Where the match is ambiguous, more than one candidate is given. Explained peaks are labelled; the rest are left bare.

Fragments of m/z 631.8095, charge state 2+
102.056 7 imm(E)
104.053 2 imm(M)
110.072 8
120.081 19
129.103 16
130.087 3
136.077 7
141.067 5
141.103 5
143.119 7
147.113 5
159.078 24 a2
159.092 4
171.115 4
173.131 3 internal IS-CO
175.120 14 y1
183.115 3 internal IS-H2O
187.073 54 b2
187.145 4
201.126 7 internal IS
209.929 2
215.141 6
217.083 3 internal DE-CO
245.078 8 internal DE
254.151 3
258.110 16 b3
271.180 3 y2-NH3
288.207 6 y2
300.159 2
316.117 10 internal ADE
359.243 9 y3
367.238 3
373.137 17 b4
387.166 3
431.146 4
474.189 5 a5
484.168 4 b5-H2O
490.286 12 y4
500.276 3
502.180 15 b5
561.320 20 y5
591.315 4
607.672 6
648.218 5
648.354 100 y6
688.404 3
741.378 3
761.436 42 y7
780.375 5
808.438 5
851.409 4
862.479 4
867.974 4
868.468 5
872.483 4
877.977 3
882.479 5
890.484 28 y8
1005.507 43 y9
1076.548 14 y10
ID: DAADEISAMALR [very strong]
Matched intensity: 73%
Backbone bonds with an ion: 10 of 11
Protein match: Cardiolipin synthase (cls, A0A4P6HK15)
Location: 445-456

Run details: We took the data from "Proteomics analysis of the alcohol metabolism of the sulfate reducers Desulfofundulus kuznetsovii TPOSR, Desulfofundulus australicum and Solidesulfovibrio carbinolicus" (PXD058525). Conditions of this sample: material: cells; genotype: wild type; treatment: electron donor: methanol; dose: 20 mM; medium: sulfate basal medium with cobalt and vitamin B12; time: mid-exponential phase. The digestion used trypsin. Spectra were acquired by HCD fragmentation; the instrument was Orbitrap Exploris 480.